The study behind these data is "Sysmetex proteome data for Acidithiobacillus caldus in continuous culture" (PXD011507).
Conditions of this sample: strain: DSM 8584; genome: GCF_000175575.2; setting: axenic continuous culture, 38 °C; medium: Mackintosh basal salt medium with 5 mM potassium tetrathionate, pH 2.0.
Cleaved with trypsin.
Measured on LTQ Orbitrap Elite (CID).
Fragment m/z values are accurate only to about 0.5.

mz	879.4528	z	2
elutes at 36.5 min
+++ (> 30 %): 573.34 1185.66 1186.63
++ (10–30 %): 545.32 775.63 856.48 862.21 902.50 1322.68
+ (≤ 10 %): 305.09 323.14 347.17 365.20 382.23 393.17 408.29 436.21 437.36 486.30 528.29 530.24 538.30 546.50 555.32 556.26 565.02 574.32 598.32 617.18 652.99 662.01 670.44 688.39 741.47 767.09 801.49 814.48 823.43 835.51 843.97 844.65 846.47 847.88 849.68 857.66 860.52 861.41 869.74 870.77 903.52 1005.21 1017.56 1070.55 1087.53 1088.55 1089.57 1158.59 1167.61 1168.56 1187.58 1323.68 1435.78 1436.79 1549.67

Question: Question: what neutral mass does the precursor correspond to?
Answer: Computed: 1756.891 Da. Method: (m/z − 1.00728) × 2.

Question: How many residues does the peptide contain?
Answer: 16 residues in total.

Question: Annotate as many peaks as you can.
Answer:
m/z 486.30: y4+
m/z 688.39: y6+
m/z 801.49: y7+
m/z 902.50: y8+
m/z 1017.56: y9+
m/z 1088.55: y10+
m/z 1185.66: y11+
m/z 1322.68: y12+
m/z 662.01: y12++
m/z 1435.78: y13+
m/z 775.63: y14++
m/z 843.97: y15++
m/z 323.14: b3+
m/z 436.21: b4+
m/z 856.48: b8+
m/z 652.99: y12-H2O++
m/z 305.09: b3-H2O+
m/z 556.26: b5-NH3+
m/z 545.32: a5+
m/z 573.34: y5+ or b5+
m/z 437.36: b4+ isotope
m/z 857.66: b8+ isotope
m/z 903.52: y8+ isotope
m/z 1089.57: y10+ isotope
m/z 1186.63: y11+ isotope
m/z 1323.68: y12+ isotope
m/z 1436.79: y13+ isotope

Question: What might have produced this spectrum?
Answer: AHNLHPADTLDSPTIR - 99%

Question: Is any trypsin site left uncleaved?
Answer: None present.

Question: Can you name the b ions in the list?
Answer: b3, b4 and b8.

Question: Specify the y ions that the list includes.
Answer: y4, y6, y7, y8, y9, y10, y11, y12, y13, y14 and y15.